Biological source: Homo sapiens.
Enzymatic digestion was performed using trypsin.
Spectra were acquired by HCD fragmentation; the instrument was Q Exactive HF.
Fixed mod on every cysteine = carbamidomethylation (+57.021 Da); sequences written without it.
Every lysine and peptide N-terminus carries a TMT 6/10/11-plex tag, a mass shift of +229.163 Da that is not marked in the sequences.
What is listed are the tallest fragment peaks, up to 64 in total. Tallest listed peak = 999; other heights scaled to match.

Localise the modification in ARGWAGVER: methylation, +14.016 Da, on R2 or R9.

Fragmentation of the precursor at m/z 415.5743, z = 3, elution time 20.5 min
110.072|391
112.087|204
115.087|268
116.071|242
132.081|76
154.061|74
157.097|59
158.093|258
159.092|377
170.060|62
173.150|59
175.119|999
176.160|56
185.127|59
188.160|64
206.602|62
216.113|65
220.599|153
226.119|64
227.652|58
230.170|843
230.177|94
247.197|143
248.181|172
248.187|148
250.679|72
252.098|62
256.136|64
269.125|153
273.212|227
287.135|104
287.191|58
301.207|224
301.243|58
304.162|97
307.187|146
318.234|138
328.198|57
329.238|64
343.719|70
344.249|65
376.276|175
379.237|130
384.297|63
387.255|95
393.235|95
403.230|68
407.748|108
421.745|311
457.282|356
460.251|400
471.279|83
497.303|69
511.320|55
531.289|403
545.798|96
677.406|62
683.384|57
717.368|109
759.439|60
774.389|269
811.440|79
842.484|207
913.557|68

So it is R2: AR(me)GWAGVER. What is seen for y1 at 175.119, y4 at 460.251 and y5 at 531.289 fits R2 and does not fit R9.

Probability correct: 0.90
Assignments: 175.119 -> y1, 304.162 -> y2, 403.230 -> y3, 460.251 -> y4, 531.289 -> y5, 717.368 -> y6, 774.389 -> y7, 301.207 -> b1, 393.235 -> b5^2, 842.484 -> b6, 421.745 -> b6^2, 471.279 -> b7^2, 158.093 -> y1-NH3, 287.135 -> y2-NH3, 227.652 -> b2-NH3^2, 511.320 -> b3-NH3, 273.212 -> a1, 157.097 -> int GV, 112.087 -> R-NH3 immonium, 159.092 -> W immonium, 230.170 -> tag ion